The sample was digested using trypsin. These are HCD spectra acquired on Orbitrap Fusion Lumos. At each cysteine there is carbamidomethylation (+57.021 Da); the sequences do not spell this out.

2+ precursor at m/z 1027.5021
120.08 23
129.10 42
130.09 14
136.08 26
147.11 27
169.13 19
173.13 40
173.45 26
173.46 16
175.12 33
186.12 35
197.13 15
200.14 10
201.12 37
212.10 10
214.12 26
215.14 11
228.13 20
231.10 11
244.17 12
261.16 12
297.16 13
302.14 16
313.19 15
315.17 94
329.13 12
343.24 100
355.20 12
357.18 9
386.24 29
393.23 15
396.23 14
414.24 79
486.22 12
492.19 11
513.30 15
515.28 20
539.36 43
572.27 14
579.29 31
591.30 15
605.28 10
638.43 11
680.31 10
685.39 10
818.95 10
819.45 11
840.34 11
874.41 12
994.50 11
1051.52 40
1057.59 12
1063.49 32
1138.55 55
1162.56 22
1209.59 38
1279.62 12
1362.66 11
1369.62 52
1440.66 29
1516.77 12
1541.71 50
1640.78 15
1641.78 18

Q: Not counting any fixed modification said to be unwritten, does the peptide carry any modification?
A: The answer is no.

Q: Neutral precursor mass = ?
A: 2052.990 Da, found by subtracting 1.00728 from the m/z and multiplying the difference by 2.

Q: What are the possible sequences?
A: SINVVTACASGTNSIGEAFR - 0.99

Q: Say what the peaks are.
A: y1 175.12, y3 393.23, y5 579.29, y9 994.50, y10 1051.52, y11 1138.55, y12 1209.59, y13 1369.62, y14 1440.66, y15 1541.71, y16 1640.78, b2 201.12, b3 315.17, b4 414.24, b5 513.30, b7 685.39, b3-H2O 297.16, b4-H2O 396.23, a2 173.13, a4 386.24, NV-CO internal 186.12, IN-CO internal 200.14, NV internal 214.12, IN internal 228.13, NVV internal 313.19, immonium F 120.08, y16 M+1 1641.78